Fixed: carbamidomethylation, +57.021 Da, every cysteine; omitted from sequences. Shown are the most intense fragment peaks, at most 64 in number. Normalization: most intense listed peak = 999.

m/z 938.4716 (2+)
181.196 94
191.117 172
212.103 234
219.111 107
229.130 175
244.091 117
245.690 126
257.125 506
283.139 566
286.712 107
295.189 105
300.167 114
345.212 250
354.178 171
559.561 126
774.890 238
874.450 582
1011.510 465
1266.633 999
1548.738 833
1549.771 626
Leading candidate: GAAGAPGGAPSAHALQQQMR
Estimated probability: 0.90
Formula: C77H126N28O25S | Calculated monoisotopic mass: 1874.9170 Da | Share of listed intensity explained: 56% | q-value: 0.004 | Organism: Leishmania mexicana | Order not fixed by the main ion series: G1-G4, P6-A9, P10-A12, A14-R20
Peaks accounted for:
y11: 1266.63
y7: 874.45
internal GAPG: 283.14
b4: 257.13
y8: 1011.51
y15^2+: 774.89
internal PGG: 212.10
a4: 229.13

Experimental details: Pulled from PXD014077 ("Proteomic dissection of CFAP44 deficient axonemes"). In terms of species, the sample is from Leishmania mexicana MHOM/GT/2001/U1103. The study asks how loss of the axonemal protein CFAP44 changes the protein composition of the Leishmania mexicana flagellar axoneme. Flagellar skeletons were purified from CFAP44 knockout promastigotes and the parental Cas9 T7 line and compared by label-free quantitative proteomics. Cleaved with trypsin. MS/MS on Q Exactive, fragmentation by HCD.